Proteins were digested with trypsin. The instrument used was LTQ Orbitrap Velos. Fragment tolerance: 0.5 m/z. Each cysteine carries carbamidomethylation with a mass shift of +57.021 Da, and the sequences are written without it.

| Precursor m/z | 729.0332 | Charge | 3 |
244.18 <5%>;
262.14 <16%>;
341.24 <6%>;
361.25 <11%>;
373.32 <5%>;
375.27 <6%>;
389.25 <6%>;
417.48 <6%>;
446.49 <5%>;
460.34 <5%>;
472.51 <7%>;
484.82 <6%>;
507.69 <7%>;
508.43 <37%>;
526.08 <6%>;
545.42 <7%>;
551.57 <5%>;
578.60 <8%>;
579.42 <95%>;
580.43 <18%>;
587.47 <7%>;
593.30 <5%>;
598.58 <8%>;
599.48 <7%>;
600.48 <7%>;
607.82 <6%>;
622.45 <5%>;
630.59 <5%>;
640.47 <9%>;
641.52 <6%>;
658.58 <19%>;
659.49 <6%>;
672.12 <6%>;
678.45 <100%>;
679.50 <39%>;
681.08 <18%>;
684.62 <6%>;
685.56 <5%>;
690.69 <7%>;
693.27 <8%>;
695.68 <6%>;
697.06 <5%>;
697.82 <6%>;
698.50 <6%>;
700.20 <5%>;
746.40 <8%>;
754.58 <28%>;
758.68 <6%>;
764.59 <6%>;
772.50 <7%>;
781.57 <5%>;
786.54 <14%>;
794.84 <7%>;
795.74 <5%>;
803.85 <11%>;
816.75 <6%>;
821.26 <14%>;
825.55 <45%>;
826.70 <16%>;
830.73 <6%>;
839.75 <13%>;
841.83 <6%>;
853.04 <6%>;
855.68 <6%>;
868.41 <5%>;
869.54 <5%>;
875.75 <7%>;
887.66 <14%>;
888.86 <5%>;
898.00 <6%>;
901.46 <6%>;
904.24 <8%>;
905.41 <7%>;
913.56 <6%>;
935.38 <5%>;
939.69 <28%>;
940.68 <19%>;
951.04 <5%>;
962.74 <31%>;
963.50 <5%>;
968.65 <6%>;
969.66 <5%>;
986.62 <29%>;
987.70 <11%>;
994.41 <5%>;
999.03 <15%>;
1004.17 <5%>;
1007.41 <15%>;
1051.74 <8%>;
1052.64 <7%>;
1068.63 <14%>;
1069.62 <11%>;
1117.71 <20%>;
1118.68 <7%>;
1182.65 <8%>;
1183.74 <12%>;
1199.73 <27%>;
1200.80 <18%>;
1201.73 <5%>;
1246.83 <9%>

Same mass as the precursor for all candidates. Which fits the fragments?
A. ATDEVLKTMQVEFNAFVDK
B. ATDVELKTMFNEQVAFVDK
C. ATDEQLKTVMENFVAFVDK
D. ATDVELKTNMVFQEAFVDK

Selected: C, ATDEQLKTVMENFVAFVDK. Matching the b and y ions to the spectrum gives 16 for A, 13 for B, 27 for C and 8 for D.

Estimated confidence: 99%
Fragment assignments:
* 262.14 = y2+
* 361.25 = y3+
* 508.43 = y4+
* 579.42 = y5+
* 678.45 = y6+
* 825.55 = y7+
* 939.69 = y8+
* 1068.63 = y9+
* 1199.73 = y10+
* 600.48 = y10++
* 764.59 = y13++
* 821.26 = y14++
* 1007.41 = y17++
* 545.42 = b5+
* 658.58 = b6+
* 786.54 = b7+
* 887.66 = b8+
* 986.62 = b9+
* 1117.71 = b10+
* 1246.83 = b11+
* 681.08 = b12++
* 754.58 = b13++
* 803.85 = b14++
* 839.75 = b15++
* 962.74 = b17++
* 1182.65 = y10-NH3+
* 640.47 = b6-H2O+
* 869.54 = b8-H2O+
* 968.65 = b9-H2O+
* 904.24 = b16-H2O++
* 580.43 = y5+ M+1
* 659.49 = b6+ M+1
* 679.50 = y6+ M+1
* 826.70 = y7+ M+1
* 940.68 = y8+ M+1
* 987.70 = b9+ M+1
* 1069.62 = y9+ M+1
* 1118.68 = b10+ M+1
* 1200.80 = y10+ M+1